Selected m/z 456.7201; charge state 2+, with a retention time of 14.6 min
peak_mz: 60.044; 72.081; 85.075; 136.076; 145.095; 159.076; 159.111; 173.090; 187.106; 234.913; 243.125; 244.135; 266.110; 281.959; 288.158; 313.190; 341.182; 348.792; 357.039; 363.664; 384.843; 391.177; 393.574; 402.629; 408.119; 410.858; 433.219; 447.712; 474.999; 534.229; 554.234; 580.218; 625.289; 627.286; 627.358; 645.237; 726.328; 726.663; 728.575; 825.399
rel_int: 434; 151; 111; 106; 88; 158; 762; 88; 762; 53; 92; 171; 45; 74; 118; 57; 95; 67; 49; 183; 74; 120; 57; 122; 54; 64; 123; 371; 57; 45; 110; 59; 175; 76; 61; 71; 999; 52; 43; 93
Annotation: 60.044: a_1 | 72.081: V immonium | 136.076: Y immonium | 145.095: int TA-CO | 159.111: a_2 | 173.090: int TA | 187.106: b_2 | 288.158: b_3 | 341.182: b_4-H2O | 363.664: y_6^2 | 391.177: y_3 | 447.712: precursor-H2O^2 | 625.289: y_5 | 726.328: y_6 | 825.399: y_7
Matches: {"SVTAYEDK": "very likely, 85%"}
Modifications: none
Precursor mass error: +2.2 ppm
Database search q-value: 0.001
From protein: Copper-binding plastocyanin like protein (pcy, I3R9L7)
Protein positions: 102-109
Cleavage: one end was not made by the enzyme
Order not fixed by the main ion series: A4-Y5, E6-K8

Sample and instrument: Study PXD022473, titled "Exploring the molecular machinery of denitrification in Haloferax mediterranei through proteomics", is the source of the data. The analysed material came from Haloferax mediterranei ATCC 33500. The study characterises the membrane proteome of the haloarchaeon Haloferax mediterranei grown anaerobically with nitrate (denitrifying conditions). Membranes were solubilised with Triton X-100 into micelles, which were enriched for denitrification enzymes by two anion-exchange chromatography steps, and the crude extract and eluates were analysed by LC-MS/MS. Recorded for this sample: strain: R-4 (ATCC 33500); material: membrane fraction (detergent micelles); genotype: wild type; treatment: anaerobic with 50 mM nitrate (denitrifying); time: 6 days anaerobic incubation; medium: 20% salt water with 0.5% yeast extract; extract: Triton X-100 solubilised membrane proteins; method: reversed-phase peptide LC, positive ESI QTOF, Auto MS/MS. Proteins were subjected to digestion with trypsin. The fragments were produced by CID.